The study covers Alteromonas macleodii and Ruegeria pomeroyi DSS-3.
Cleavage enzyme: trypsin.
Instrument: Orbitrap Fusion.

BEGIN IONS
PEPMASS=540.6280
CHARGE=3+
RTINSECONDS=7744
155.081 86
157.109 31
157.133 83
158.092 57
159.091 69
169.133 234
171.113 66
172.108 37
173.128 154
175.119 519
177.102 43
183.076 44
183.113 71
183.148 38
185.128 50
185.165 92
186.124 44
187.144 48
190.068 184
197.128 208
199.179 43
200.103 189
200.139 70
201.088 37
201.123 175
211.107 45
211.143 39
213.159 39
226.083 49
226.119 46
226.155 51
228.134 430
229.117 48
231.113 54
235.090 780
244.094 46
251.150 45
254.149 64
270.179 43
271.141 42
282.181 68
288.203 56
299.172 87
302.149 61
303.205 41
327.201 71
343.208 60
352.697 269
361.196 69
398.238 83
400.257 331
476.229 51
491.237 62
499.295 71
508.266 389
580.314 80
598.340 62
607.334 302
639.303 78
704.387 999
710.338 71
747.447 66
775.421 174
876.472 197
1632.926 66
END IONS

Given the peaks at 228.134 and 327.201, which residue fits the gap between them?
Taking the difference yields 99.067, in agreement with valine (V), residue mass 99.068.

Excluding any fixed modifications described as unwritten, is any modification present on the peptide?
No modifications to list.

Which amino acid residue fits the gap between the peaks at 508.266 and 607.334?
The two peaks differ by 99.068; this matches valine (V), residue mass 99.068.

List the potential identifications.
LNVAQAFTAPVFWR - 0.99

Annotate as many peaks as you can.
175.119 [y1], 361.196 [y2], 508.266 [y3], 607.334 [y4], 704.387 [y5], 352.697 [y5++], 775.421 [y6], 876.472 [y7], 228.134 [b2], 327.201 [b3], 398.238 [b4], 157.109 [y1-H2O], 158.092 [y1-NH3], 491.237 [y3-NH3], 211.107 [b2-NH3], 580.314 [b6-NH3], 200.139 [a2], 169.133 [int. PV-CO], 171.113 [int. VA], 172.108 [int. AQ-CO], 197.128 [int. PV], 200.103 [int. AQ], 271.141 [int. AQA], 299.172 [int. VAQ], 159.091 [immonium W]

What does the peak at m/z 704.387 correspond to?
It is y5 at m/z 704.387: the last 5 residues (PVFWR), charge 1+.

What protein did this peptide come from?
Glutathione S-transferase family protein (SPO1343, Q5LTS0, Ruegeria pomeroyi), residues 103 to 116.

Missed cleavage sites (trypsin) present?
Missed cleavages: none.

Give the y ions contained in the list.
y1, y2, y3, y4, y5, y6 and y7.